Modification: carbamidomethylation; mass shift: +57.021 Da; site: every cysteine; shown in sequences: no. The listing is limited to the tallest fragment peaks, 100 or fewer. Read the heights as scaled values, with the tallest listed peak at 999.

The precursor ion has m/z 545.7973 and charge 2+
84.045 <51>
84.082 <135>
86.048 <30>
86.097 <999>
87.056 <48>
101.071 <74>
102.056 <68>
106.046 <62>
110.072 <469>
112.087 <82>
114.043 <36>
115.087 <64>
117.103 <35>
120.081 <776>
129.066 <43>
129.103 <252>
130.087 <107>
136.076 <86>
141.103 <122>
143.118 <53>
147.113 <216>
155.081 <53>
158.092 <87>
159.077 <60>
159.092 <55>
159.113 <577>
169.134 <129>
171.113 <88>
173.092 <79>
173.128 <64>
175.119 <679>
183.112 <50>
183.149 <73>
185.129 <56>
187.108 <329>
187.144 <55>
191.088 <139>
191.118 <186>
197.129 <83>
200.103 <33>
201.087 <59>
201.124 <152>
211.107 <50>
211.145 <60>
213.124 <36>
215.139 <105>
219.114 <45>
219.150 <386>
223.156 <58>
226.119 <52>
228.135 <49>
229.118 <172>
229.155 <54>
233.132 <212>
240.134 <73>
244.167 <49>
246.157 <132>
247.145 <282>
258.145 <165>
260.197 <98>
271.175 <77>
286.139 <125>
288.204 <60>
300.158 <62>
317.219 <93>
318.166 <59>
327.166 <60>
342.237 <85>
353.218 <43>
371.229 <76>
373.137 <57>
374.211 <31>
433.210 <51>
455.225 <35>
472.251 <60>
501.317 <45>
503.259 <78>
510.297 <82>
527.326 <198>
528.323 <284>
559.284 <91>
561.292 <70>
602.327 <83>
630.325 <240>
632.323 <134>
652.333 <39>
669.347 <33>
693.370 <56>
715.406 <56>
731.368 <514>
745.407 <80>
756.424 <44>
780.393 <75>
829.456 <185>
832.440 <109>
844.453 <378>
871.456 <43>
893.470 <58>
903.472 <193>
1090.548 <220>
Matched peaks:
175.119  y1 +R
246.157  y2 +A
472.251  y4 +PE
559.284  y5 +S
630.325  y6 +A
731.368  y7 +T
844.453  y8 +L
247.145  b2 +VF
158.092  y1-NH3
455.225  y4-NH3
219.150  a2
84.045  Imm-E-H2O
86.097  Imm-L/I
102.056  Imm-E
112.087  Imm-R-NH3
120.081  Imm-F
Likeliest peptide: VFLTASPEAR, 99%
Mods: none | Calculated monoisotopic mass: 1089.5819 Da | Mass error: -1.7 ppm | Intensity explained: 36% | Bonds covered: 7 of 9 | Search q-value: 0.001 | Protein match: Cytidylate kinase (cmk, A0ABY3ZAQ7) | Position in protein: 153-162 | Neutral mass: 1089.580 Da | Order taken from the database: V1-F2, P7-E8

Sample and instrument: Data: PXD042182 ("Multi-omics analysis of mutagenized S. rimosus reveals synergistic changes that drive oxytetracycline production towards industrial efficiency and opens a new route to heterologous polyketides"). This one is from Streptomyces rimosus subsp. rimosus. Sample conditions: material: cells. The peptides come from proteins digested with trypsin. The instrument used was Q Exactive HF. Fragment m/z values are singly charged equivalents where a charge could be assigned, and as recorded otherwise.